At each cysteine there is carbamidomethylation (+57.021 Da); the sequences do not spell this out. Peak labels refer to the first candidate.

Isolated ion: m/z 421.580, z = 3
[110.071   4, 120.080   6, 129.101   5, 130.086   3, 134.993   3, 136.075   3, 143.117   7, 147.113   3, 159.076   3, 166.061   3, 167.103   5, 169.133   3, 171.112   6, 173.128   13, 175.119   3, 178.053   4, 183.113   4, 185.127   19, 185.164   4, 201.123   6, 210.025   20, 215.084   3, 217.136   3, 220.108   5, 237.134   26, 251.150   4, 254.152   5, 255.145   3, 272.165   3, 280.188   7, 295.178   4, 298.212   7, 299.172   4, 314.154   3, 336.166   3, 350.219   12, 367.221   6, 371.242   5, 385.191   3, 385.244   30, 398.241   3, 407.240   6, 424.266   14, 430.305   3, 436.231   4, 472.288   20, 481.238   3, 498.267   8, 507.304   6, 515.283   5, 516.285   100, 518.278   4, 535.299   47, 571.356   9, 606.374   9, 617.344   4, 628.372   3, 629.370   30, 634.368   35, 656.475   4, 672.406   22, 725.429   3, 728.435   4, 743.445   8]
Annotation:
  185.127 y1 +R(+10)
  298.212 y2 +I
  385.244 y3 +S
  516.285 y4 +M
  629.370 y5 +I
  728.435 y6 +V
  237.134 b2 +VH
  350.219 b3 +I
  407.240 b4 +G
  535.299 b5 +Q
  634.368 b6 +V
  518.278 b5-NH3
  617.344 b6-NH3
  507.304 a5
  606.374 a6
  143.117 int IG-CO
  171.112 int IG
  173.128 int SI-CO
  183.113 int SI-H2O
  201.123 int SI
  251.150 int HI
  299.172 int IGQ
  398.241 int IGQV
  436.231 int HIGQ
  110.071 imm(H)
Call: VHIGQVIMSIR(+10)
Confidence: confident, 99%
Also possible: none close
Molecular formula: C49[13C]6H97N13[15N]4O14S
Intensity explained: 64%
Bond coverage: 9 of 10
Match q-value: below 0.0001
Precursor neutral mass: 1261.718 Da
Order taken from the database: V1-H2

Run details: Source species: Homo sapiens. Sample details: strain: PC-3; material: cells; extract: streptavidin pull-down of APEX-biotinylated proteins; silac mix: light empty-vector APEX control and heavy APEX-G3BP1. Digestion: trypsin. Data were collected with HCD fragmentation on Orbitrap Fusion Lumos.